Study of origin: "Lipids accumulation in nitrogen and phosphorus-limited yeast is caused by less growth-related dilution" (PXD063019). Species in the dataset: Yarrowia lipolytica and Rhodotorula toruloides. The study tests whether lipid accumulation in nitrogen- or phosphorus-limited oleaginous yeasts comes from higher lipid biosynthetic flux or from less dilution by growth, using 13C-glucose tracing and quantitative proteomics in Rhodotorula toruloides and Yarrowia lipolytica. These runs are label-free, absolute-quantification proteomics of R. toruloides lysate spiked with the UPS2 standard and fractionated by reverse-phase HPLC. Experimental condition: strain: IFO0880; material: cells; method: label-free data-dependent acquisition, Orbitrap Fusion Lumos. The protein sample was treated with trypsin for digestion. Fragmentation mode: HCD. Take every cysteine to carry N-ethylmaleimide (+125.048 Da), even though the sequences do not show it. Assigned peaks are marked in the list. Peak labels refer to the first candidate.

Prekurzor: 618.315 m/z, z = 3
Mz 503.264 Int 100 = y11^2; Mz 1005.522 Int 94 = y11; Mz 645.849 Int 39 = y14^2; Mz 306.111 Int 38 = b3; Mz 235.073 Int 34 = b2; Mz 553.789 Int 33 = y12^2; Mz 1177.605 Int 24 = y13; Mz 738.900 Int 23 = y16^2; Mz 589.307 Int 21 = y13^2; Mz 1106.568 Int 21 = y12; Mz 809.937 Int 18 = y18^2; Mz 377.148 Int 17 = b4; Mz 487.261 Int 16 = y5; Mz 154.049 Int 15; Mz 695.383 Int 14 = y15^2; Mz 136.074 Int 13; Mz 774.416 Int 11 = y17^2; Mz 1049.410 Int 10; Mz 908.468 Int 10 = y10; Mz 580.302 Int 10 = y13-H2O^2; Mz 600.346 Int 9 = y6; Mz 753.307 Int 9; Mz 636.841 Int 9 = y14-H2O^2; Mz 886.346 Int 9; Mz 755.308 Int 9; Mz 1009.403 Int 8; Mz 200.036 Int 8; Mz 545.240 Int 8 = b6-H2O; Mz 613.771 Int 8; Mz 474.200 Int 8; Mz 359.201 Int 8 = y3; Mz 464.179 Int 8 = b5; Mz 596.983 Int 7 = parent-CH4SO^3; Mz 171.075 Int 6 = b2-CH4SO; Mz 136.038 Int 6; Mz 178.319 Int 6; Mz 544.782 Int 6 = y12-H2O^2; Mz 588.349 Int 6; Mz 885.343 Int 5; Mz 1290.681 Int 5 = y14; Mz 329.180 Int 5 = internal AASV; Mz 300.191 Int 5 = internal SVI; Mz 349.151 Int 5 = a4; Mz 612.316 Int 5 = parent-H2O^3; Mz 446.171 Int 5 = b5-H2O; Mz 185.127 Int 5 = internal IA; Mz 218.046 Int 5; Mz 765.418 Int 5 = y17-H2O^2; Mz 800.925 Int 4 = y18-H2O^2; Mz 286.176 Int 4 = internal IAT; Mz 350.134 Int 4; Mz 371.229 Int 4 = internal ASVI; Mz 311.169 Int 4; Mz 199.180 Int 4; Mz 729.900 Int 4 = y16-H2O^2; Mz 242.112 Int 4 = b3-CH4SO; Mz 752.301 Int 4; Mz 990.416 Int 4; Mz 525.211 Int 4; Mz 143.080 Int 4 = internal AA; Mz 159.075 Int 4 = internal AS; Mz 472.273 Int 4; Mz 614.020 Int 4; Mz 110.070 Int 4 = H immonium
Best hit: SM[Oxidation]AASVIATPGGGHIGAPSR
Conf.: 99%
Formula: C77H129N25O26S | Calculated monoisotopic mass: 1851.9261 Da | Bonds covered: 12 of 19 | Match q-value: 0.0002 | Measured neutral mass: 1851.923 Da